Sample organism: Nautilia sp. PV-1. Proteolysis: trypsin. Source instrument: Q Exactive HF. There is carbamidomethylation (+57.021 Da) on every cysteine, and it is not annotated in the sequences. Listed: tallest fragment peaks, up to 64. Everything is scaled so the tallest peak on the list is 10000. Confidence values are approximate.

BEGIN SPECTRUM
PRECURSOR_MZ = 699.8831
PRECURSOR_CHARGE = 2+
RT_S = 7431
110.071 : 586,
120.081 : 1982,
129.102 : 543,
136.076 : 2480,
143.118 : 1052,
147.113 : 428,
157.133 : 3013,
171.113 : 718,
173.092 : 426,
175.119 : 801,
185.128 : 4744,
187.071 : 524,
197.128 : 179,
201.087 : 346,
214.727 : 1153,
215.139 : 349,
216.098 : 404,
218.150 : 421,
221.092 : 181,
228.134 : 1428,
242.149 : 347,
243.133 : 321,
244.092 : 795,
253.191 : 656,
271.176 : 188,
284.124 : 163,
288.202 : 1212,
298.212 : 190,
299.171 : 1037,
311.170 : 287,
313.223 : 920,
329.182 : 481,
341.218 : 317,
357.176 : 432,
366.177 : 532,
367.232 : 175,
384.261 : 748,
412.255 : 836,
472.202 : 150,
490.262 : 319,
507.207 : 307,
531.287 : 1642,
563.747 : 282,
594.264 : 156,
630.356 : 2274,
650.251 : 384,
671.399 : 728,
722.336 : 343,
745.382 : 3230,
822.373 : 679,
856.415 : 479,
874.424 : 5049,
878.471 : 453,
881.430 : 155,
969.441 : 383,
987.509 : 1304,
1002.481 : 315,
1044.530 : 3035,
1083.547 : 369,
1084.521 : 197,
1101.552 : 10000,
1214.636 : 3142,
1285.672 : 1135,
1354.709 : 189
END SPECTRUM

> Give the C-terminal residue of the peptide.
R, arginine.

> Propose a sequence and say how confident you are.
IALGGLEDVNELR
P(correct): 99%

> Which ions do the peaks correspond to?
175.119 y1, 288.202 y2, 531.287 y4, 630.356 y5, 745.382 y6, 874.424 y7, 987.509 y8, 1044.530 y9, 1101.552 y10, 1214.636 y11, 1285.672 y12, 185.128 b2, 298.212 b3, 412.255 b5, 271.176 y2-NH3, 856.415 y7-H2O, 1083.547 y10-H2O, 1084.521 y10-NH3, 157.133 a2, 384.261 a5, 143.118 LG-CO internal, 171.113 LG internal, 215.139 LE-CO internal, 216.098 NE-CO internal, 228.134 LGG internal, 242.149 ALG internal, 243.133 LE internal, 244.092 NE internal, 299.171 ALGG internal, 341.218 LGGL internal, 357.176 NEL internal

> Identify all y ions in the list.
y1, y2, y4, y5, y6, y7, y8, y9, y10, y11 and y12.

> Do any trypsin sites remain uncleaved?
The peptide contains none.

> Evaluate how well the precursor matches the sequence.
Against the calculated m/z of 699.8830, the error is +0.1 ppm.

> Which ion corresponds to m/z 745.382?
The ion y6 gives the peak at m/z 745.382; it corresponds to the last 6 residues (DVNELR), charge 1+.